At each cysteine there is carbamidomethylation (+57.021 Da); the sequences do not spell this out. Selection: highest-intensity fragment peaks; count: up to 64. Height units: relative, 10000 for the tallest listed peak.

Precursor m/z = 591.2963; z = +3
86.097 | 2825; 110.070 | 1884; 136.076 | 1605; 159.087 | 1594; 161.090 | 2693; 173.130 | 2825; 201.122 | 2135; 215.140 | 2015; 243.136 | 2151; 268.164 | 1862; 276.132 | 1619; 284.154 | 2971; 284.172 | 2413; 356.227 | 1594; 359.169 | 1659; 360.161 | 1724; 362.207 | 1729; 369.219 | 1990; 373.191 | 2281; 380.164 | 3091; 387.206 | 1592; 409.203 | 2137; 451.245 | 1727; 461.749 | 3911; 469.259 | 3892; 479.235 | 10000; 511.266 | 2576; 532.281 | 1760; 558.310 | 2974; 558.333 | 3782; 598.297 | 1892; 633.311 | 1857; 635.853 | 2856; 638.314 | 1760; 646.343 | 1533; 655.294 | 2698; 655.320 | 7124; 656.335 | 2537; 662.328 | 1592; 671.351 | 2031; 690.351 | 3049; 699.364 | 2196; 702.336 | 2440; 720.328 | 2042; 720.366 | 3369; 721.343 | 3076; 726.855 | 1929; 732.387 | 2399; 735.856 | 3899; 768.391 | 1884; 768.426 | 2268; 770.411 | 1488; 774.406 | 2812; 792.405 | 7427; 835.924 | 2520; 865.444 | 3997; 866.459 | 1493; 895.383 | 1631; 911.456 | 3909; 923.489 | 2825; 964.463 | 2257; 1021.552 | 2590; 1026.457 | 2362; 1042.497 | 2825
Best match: TSLELWMHTDPVSQK
ID confidence: 0.99
Formula: C78H122N20O25S
Calculated mass: 1770.8611 Da
Intensity explained: 26%
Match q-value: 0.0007
Protein match: Nicastrin (NCSTN, Q92542)
Location: 372-386
Order not fixed by the main ion series: L5-W6, T9-D10, P11-V12, S13-K15
Explained peaks:
mz,ion
86.10,immonium L/I
110.07,immonium H
161.09,a2
362.21,y3
558.33,y5
656.34,y6-NH3
662.33,y11-H2O 2+
671.35,y11 2+
726.86,y12-H2O 2+
735.86,y12 2+
774.41,y7
792.41,y13 2+
835.92,y14 2+
911.46,y8
1042.50,y9

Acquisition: The sample was obtained from Homo sapiens. The protein sample was treated with trypsin for digestion. The mass spectrometer used for acquisition was TripleTOF 5600.